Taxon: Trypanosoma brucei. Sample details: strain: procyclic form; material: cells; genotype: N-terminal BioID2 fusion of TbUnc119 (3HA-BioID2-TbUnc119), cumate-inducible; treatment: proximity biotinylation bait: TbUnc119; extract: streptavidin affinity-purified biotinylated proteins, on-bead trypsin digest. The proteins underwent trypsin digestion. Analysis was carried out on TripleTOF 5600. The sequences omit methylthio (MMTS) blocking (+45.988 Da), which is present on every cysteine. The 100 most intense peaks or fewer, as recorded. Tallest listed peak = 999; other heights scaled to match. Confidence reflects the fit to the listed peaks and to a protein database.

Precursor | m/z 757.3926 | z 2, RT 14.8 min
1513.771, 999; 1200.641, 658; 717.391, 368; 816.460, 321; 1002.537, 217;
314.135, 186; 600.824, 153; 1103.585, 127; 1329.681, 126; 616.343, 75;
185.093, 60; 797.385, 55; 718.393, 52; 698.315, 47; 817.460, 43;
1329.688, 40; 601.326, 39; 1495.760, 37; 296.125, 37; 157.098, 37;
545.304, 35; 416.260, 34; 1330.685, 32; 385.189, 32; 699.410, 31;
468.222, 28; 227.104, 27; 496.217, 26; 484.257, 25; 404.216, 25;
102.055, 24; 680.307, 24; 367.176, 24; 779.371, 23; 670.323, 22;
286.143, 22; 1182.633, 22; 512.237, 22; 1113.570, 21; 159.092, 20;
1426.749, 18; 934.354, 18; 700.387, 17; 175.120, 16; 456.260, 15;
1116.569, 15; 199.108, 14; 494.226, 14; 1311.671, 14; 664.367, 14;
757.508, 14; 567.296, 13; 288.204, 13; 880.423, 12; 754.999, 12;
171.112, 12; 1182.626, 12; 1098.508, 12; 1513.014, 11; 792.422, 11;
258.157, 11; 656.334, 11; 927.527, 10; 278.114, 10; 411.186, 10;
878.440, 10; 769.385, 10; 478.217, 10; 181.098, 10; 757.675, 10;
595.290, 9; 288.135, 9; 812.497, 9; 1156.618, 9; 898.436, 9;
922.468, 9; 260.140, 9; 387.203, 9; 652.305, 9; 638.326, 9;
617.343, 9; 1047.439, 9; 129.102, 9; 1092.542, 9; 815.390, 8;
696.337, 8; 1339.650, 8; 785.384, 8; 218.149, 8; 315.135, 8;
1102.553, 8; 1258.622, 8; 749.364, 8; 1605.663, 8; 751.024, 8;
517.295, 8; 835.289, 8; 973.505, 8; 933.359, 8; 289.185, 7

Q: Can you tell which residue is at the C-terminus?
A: Arginine (R).

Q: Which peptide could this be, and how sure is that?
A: SPEPTWVTAEQLR (probable, 90%)

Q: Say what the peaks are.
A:
imm E	102.055
a2	157.098
imm W	159.092
internal PT-CO	171.112
y1	175.120
internal PT-H2O	181.098
b2	185.093
internal PT	199.108
internal PE	227.104
internal TW-CO	260.140
a3	286.143
internal TW	288.135
y2	288.204
b3-H2O	296.125
b3	314.135
b3 M+1	315.135
internal PTW-H2O	367.176
internal PTW	385.189
internal TWV	387.203
b4	411.186
y3	416.260
internal PTWV	484.257
b5-H2O	494.226
b5	512.237
y4	545.304
y10^2+	600.824
y10^2+ M+1	601.326
y5	616.343
y5 M+1	617.343
y11-H2O^2+	656.334
a6	670.323
b6-H2O	680.307
b6	698.315
y6	717.391
y6 M+1	718.393
a7	769.385
b7-H2O	779.371
b7	797.385
y7	816.460
y7 M+1	817.460
b8-H2O	880.423
b8	898.436
y8	1002.537
b10	1098.508
y9	1103.585
y10-H2O	1182.626
y10	1200.641
y11-H2O	1311.671
y11	1329.681
y11 M+1	1330.685
b12	1339.650
y12	1426.749
precursor	1513.771